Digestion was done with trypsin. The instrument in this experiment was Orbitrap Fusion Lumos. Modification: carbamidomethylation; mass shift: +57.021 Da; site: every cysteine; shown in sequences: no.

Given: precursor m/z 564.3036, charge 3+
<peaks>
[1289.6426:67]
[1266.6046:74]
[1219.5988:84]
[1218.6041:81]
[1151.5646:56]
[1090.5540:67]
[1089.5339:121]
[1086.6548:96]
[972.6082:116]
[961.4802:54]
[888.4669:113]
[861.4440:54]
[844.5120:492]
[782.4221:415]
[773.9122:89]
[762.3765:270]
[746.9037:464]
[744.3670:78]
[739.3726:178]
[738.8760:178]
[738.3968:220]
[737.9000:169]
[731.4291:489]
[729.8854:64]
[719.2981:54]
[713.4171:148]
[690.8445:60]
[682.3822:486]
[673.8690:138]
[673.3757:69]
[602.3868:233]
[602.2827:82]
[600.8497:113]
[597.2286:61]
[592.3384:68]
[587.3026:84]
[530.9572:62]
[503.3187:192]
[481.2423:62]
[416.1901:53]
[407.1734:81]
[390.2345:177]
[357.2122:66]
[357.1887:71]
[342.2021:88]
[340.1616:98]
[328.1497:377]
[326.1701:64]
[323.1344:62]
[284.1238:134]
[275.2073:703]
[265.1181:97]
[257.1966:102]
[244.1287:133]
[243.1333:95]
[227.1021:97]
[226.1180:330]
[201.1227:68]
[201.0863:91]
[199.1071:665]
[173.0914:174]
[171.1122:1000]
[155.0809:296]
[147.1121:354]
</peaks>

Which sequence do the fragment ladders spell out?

The 3+ precursor at m/z 564.3036 corresponds to a neutral mass of 1689.889 Da.

From the C-terminus, the y series, with water plus one proton (19.018) as its origin:
y1 147.1121: +128.0943 = K
y2 275.2073: +128.0952 = K
y3 390.2345: +115.0272 = D
y4 503.3187: +113.0842 = L/I
y5 602.3868: +99.0681 = V
y6 731.4291: +129.0423 = E
y7 844.5120: +113.0829 = L/I
y8 972.6082: +128.0962 = K
y9 1086.6548: +114.0466 = N
Delta (MH+ - last y): 604.24 = a stretch that the mass alone does not identify

We read the b series from the N-terminus, starting from a proton (1.007):
b2 199.1071: +198.0998 = a mass that would fit P + T
b3 328.1497: +129.0426 = E
b ion 719.2981: +391.1484 = a stretch that the mass alone does not identify

Joining the ladders at b 328.1497 and y 1086.6548: 277.10 = a mass that would fit N + Y

These singly charged ions give only part of the sequence: <198.0998>E<277.10>NKLEVLDKK. I and L are not distinguished.

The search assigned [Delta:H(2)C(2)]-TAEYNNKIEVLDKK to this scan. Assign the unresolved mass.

198.0998 Da is [Delta:H(2)C(2)]-TA, whose residues add up to 198.100.
277.10 Da is YN, whose residues add up to 277.106.
The whole peptide comes to 1689.894 Da, against 1689.889 measured.

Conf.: 85%
Assignments: 147.1121 y1 | 275.2073 y2 | 390.2345 y3 | 503.3187 y4 | 602.3868 y5 | 731.4291 y6 | 844.5120 y7 | 972.6082 y8 | 1086.6548 y9 | 600.8497 y10^2+ | 682.3822 y11^2+ | 746.9037 y12^2+ | 782.4221 y13^2+ | 199.1071 b2 | 328.1497 b3 | 719.2981 b6 | 257.1966 y2-H2O | 713.4171 y6-H2O | 357.2122 y6-H2O^2+ | 592.3384 y10-NH3^2+ | 673.3757 y11-H2O^2+ | 673.8690 y11-NH3^2+ | 737.9000 y12-H2O^2+ | 738.3968 y12-NH3^2+ | 773.9122 y13-NH3^2+ | 171.1122 a2 | 173.0914 internal AE-CO | 201.0863 internal AE | 243.1333 internal IE | 244.1287 internal DK | 342.2021 internal IEV | 357.1887 internal NNK